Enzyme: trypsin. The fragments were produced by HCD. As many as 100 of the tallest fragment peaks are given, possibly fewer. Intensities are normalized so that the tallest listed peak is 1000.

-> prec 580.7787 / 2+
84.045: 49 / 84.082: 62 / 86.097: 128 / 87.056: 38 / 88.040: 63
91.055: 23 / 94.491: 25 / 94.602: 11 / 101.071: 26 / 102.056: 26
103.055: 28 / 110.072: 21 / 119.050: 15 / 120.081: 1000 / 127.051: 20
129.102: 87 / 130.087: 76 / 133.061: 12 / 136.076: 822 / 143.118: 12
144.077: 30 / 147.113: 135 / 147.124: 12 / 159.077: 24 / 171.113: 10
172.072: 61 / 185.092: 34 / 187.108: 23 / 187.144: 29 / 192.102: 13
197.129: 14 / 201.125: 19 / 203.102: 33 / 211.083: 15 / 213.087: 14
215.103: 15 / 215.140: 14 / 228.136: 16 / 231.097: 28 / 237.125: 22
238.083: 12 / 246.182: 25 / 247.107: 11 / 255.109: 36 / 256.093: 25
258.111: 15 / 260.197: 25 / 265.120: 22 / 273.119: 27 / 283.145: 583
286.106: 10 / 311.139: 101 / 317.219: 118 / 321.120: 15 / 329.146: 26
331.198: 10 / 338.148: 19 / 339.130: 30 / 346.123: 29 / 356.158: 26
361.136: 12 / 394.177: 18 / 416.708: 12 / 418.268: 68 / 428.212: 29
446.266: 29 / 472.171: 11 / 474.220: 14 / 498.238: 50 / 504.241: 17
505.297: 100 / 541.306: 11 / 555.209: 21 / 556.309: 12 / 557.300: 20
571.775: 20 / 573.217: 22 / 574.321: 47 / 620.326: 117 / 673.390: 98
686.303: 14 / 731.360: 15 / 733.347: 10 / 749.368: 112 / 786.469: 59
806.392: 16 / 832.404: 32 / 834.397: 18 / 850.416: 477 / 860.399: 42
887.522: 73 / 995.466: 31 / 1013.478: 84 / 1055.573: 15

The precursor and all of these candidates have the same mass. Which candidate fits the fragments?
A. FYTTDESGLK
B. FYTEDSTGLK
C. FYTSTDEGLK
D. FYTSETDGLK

The answer is B, FYTEDSTGLK. Count the b and y ions that match: 7 for A, 10 for B, 8 for C and 7 for D.

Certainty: 0.99
Peak assignments:
* 84.045 = E-H2O immonium
* 84.082 = K-NH3 immonium
* 86.097 = L/I immonium
* 88.040 = D immonium
* 102.056 = E immonium
* 120.081 = F immonium
* 129.102 = y(1)-H2O
* 130.087 = y(1)-NH3
* 136.076 = Y immonium
* 143.118 = internal-GL-CO
* 147.113 = y(1)
* 159.077 = internal-TG
* 171.113 = internal-GL
* 203.102 = internal-TE-CO
* 213.087 = internal-TE-H2O
* 231.097 = internal-TE
* 237.125 = internal-YT-CO
* 247.107 = internal-YT-H2O
* 260.197 = y(2)
* 265.120 = internal-YT
* 283.145 = a(2)
* 311.139 = b(2)
* 317.219 = y(3)
* 346.123 = internal-TED
* 361.136 = internal-DSTG
* 394.177 = b(3)-H2O
* 416.708 = y(8)-H2O^2
* 418.268 = y(4)
* 498.238 = y(9)-H2O^2
* 505.297 = y(5)
* 571.775 = prec-H2O^2
* 620.326 = y(6)
* 731.360 = y(7)-H2O
* 749.368 = y(7)
* 832.404 = y(8)-H2O
* 850.416 = y(8)
* 995.466 = y(9)-H2O
* 1013.478 = y(9)
Probable co-eluting peptide: NGTTLVQEAVK [z=2] - b(2) 172.072, y(2) 246.182, b(3) 273.119, y(5) 574.321, y(6) 673.390, y(7) 786.469, y(8) 887.522